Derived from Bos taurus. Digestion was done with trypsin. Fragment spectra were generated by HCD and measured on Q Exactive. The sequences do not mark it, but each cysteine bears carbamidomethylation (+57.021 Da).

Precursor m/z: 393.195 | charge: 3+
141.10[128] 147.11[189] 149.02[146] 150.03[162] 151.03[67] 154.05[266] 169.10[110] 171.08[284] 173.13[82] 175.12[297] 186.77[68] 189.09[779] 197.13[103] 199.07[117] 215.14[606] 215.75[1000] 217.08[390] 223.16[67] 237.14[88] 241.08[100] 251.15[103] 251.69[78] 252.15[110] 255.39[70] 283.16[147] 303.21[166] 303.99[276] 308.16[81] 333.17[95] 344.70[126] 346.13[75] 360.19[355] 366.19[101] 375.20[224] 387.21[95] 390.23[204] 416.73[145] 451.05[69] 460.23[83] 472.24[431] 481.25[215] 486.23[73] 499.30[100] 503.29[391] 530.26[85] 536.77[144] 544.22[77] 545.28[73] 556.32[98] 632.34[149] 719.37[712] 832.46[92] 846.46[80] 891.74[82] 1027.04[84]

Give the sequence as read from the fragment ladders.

With m/z 393.195 and charge 3+, the precursor has a neutral mass of 1176.563 Da.

Reading from the C-terminal end, the y series starts at water plus a proton (19.018):
y1 147.11: +128.09 = K
y2 303.21: +156.10 = R
y4 503.29: +200.08 = a gap that fits A + E (order open)
y5 632.34: +129.05 = E
y6 719.37: +87.03 = S
y7 832.46: +113.09 = L/I
End of the y ladder to MH+: 345.11 = a gap that this step does not resolve

For the b series, read from the N-terminus and start from a proton (1.007):
b2 217.08: +216.07 = a gap that fits D + T, or E + S (order open)
b3 346.13: +129.05 = E

Together the steps give (216.07 Da)ELSE(200.08 Da)RK, with each open stretch written as its mass. Each L may be isoleucine.

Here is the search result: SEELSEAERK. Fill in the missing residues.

SE weighs 216.075, for the gap of 216.07.
AE weighs 200.080, for the gap of 200.08.
The peptide's calculated mass is 1176.562 Da.

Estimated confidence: confident
Ion assignments:
147.11 y1
303.21 y2
503.29 y4
252.15 y4²⁺
632.34 y5
719.37 y6
360.19 y6²⁺
832.46 y7
416.73 y7²⁺
481.25 y8²⁺
217.08 b2
346.13 b3
308.16 y5-NH3²⁺
472.24 y8-H2O²⁺
536.77 y9-H2O²⁺
199.07 b2-H2O
189.09 a2